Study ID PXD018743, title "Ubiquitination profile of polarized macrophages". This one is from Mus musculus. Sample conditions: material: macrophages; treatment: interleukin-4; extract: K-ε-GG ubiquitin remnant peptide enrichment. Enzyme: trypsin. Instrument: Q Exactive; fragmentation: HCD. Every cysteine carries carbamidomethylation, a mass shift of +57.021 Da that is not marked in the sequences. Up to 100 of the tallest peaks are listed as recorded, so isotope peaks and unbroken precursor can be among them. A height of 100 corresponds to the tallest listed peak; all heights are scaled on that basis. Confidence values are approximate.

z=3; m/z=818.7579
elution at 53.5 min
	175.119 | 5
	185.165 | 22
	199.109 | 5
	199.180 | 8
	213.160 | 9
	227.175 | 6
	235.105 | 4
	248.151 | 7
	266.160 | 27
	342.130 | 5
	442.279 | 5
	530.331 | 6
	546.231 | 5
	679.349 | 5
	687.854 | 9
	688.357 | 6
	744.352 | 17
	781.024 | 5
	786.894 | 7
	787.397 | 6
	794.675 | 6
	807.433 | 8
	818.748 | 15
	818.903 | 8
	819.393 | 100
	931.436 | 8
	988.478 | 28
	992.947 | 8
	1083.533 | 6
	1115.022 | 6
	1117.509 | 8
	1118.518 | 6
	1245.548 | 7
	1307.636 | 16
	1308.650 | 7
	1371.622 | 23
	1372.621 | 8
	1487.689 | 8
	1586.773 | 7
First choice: VLSQQAAAVVK[GG]QEGGDNDLIER 90%
Modifications: a diglycine remnant of ubiquitin on K11 | Molecular formula: C102H172N32O38 | Intensity explained: 32% | Precursor neutral mass: 2453.252 Da | Residues the ladder does not order: V1-L2, S3-V9, G15-D18, L19-E21
What each peak is: [(175.119, "y1"), (185.165, "a2"), (199.180, "internal-LI-CO"), (213.160, "b2"), (227.175, "internal-LI"), (530.331, "y4"), (744.352, "y12++"), (931.436, "y8"), (988.478, "y9"), (1117.509, "y10"), (1118.518, "y10 isotope"), (1245.548, "y11"), (1487.689, "y12"), (1586.773, "y13")]